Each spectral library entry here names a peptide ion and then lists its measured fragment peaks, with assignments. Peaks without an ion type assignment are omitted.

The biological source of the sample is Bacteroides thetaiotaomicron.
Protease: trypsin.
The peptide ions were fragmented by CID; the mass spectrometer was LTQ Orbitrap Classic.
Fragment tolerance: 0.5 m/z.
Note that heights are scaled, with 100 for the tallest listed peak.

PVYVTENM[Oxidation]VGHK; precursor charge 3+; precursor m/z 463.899
169.21 8 a2
197.12 6 b2
341.19 6 y3
351.23 7 y6++
415.85 3 y7++
515.92 9 y9++
560.29 2 b5
587.41 5 y5
588.56 16 y10-H2O++
597.42 100 y10++
646.90 11 y11++
830.42 2 y7
931.53 4 y8
Est. probability: 0.99